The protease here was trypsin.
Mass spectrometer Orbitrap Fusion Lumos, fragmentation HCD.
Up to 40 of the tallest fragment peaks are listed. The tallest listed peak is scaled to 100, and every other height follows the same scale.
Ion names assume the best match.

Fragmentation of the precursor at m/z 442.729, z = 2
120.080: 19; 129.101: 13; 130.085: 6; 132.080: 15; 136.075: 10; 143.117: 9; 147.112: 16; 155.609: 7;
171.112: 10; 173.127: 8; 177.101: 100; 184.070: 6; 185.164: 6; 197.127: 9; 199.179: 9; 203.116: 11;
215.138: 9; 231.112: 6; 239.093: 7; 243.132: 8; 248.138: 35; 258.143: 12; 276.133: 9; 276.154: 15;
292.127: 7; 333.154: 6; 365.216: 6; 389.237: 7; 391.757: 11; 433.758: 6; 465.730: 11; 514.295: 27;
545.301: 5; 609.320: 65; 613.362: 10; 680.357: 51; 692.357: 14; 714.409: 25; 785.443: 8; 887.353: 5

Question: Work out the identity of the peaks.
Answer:
ion	m/z
F immonium	120.080
y1-H2O	129.101
y1-NH3	130.085
Y immonium	136.075
y1	147.112
a1	177.101
internal IE-CO	215.138
internal IE	243.132
a2	248.138
y2-H2O	258.143
b2	276.133
y2	276.154
internal AGY	292.127
b3	333.154
y3	389.237
y5	609.320
y6	680.357

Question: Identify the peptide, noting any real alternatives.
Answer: [+57.0215]-FAGYIEK [highly likely, 85%]

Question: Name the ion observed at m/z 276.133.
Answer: m/z 276.133 is b2: the first 2 residues (FA), charge 1+.

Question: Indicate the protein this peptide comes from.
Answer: Neurofilament medium polypeptide (NEFM, P07197), residues 112 to 118.

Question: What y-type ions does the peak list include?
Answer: y1, y2, y3, y5 and y6.

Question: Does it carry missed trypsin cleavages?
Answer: The peptide contains none.